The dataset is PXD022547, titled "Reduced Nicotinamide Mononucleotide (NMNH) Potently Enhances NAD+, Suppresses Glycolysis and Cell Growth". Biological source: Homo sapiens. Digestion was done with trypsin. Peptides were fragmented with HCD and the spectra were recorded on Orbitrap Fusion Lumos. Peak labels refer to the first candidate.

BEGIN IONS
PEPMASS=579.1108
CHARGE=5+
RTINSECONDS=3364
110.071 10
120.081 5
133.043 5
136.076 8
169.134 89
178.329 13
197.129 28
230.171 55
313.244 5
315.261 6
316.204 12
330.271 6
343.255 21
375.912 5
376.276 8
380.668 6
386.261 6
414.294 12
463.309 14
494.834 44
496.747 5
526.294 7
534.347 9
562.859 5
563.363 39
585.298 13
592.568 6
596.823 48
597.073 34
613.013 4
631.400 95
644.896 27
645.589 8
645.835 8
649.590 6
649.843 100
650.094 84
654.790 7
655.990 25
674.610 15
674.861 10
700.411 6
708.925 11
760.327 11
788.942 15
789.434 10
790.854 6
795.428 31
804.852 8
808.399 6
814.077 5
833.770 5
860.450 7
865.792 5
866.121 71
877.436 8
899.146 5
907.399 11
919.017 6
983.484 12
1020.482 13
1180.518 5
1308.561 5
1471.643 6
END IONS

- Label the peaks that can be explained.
  y1 at 376.28, y2 at 463.31, y3 at 534.35, y4 at 631.40, y4(2+) at 316.20, y5(2+) at 494.83, y6(2+) at 563.36, y6(3+) at 375.91, y7(2+) at 644.90, y8(2+) at 708.93, y9(2+) at 788.94, y9(3+) at 526.29, y11(2+) at 919.02, y11(3+) at 613.01, y15(3+) at 795.43, y16(3+) at 833.77, y17(3+) at 866.12, y18(3+) at 899.15, b2 at 197.13, y8-NH3(2+) at 700.41, a2 at 169.13, int PDERFD at 760.33, imm H at 110.07, imm F at 120.08, imm C(cam) at 133.04, imm Y at 136.08, tag ion at 230.17

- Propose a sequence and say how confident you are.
  VPVPDERFDFLC[Carbamidomethyl]QYHK[TMT6plex]PASK[TMT6plex], probability 99%

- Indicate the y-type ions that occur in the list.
  y1, y2, y3, y4, y5, y6, y7, y8, y9, y11, y15, y16, y17 and y18.

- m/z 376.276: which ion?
  m/z: 376.276 | Ion: y1 | Description: the last residue (K), charge 1+

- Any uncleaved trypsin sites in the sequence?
  1, located after R7.

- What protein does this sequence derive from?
  Obg-like ATPase 1 (OLA1, Q9NTK5), residues 64 to 83.